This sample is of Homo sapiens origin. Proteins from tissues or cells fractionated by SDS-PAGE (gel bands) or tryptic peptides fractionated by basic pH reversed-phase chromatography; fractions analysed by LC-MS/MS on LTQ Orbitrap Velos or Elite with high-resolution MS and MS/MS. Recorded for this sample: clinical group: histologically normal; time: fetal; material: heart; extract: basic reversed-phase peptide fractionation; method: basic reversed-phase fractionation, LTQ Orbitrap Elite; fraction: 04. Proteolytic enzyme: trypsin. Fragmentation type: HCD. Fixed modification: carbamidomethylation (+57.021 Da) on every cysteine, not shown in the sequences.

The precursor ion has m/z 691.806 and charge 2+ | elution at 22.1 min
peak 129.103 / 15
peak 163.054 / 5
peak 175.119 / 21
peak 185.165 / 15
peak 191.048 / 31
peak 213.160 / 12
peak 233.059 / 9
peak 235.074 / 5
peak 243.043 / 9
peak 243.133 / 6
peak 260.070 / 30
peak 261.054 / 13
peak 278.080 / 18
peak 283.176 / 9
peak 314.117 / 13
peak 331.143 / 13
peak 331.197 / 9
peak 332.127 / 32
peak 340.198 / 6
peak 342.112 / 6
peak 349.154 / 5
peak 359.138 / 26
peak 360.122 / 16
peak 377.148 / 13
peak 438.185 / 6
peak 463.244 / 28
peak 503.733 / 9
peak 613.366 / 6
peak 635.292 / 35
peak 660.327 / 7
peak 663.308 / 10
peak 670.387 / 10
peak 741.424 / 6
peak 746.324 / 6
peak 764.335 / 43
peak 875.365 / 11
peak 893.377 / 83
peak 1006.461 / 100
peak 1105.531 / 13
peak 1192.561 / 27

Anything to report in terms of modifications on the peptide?
Yes. Modification entry: carbamylation on the N-terminus and oxidation on M1.

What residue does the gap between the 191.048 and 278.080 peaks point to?
Observed difference: 87.032. Matching residue: serine (S). Residue mass: 87.032.

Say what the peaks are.
163.05  a1
175.12  y1
185.17  internal VI-CO
191.05  b1
213.16  internal VI
243.13  internal IE
260.07  b2-H2O
278.08  b2
349.15  a3
359.14  b3-H2O
377.15  b3
438.19  y7-H2O++
463.24  y3
503.73  y8++
635.29  y5
746.32  y6-H2O
764.34  y6
875.37  y7-H2O
893.38  y7
1006.46  y8
1105.53  y9
1192.56  y10

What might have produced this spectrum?
(carb)-M(ox)SVIEEGDCKR - very strong